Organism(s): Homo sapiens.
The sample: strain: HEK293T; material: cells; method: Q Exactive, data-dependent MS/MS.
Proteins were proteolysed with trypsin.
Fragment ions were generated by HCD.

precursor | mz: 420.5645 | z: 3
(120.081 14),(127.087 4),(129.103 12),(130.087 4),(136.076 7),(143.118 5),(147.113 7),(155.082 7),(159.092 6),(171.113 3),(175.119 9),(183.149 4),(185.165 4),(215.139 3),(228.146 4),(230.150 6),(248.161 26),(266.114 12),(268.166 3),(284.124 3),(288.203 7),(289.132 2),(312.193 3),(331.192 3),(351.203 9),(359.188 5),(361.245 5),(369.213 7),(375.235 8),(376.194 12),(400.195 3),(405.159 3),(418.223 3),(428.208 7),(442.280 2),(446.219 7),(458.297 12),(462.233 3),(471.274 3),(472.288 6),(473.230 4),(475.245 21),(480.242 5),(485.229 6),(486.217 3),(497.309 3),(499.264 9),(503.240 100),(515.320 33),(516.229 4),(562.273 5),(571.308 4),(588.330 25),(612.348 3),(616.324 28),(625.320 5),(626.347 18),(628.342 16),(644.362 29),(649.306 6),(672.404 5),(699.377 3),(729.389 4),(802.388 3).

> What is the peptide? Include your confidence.
RAMSGLEGPLTK - 99%

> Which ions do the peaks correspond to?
{"int. GP-CO": 127.09, "y1-H2O+": 129.10, "y1-NH3+": 130.09, "int. GL-CO": 143.12, "y1+": 147.11, "int. GP": 155.08, "int. GL": 171.11, "int. LT": 215.14, "b2+": 228.15, "y2-H2O+": 230.15, "y2+": 248.16, "int. EGP-H2O": 266.11, "int. GPL": 268.17, "int. EGP": 284.12, "int. PLT": 312.19, "a3+": 331.19, "b3+": 359.19, "y3+": 361.25, "int. GPLT": 369.21, "a4+": 418.22, "b4-H2O+": 428.21, "b4+": 446.22, "y4+": 458.30, "a5+": 475.25, "b5-H2O+": 485.23, "b5-NH3+": 486.22, "y5-H2O+": 497.31, "b5+": 503.24, "y5+": 515.32, "a6+": 588.33, "b6+": 616.32, "y6-H2O+": 626.35, "y6+": 644.36, "b8+": 802.39}
Likely co-fragmented peptide: NREVISWGSGR/3 at m/z 420.89, with y1+ 175.12, y4+ 376.19, b3+ 400.20, b4+ 499.26, y5+ 562.27, b5+ 612.35, y6+ 649.31, b6+ 699.38